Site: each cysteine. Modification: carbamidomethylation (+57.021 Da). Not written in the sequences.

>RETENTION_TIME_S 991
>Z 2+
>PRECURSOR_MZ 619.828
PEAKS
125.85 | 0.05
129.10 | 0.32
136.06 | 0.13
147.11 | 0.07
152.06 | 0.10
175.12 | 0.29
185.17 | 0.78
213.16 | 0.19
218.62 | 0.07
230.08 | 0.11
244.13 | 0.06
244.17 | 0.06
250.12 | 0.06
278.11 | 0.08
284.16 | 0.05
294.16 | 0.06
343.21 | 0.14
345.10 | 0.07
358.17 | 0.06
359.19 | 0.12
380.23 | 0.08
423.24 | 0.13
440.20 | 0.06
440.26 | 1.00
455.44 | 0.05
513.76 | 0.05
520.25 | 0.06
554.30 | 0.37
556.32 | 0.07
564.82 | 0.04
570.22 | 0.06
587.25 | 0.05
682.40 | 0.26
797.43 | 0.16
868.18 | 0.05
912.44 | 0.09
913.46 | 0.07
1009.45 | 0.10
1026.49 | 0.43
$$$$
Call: VINDDKNPPAR
Match confidence: 99%
Modified residues: none
Monoisotopic mass: 1237.6415 Da
Matched intensity: 69%
Bond coverage: 8 of 10
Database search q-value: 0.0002
Protein: Succinate dehydrogenase iron-sulfur subunit (sdhB, B4ESQ8)
Location: 121-131
Taxon: Proteus mirabilis
Measured neutral mass: 1237.641 Da
Residues the ladder does not order: V1-I2, P9-A10
Fragment ions: 175.12 [y1], 343.21 [y3], 440.26 [y4], 554.30 [y5], 682.40 [y6], 797.43 [y7], 912.44 [y8], 1026.49 [y9], 513.76 [y9^2], 213.16 [b2], 423.24 [y4-NH3], 185.17 [a2], 230.08 [int(ND)], 244.13 [int(DK)], 345.10 [int(NDD)], 358.17 [int(DKN)]

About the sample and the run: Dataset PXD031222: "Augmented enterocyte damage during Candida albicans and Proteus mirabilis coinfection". The study's record names Candida albicans and Proteus mirabilis HI4320. Conditions of this sample: strain: HI4320; medium: KBM cell culture medium; treatment: none (unconditioned medium); time: 5 h. The proteins had been digested by trypsin. Measured on Q Exactive HF.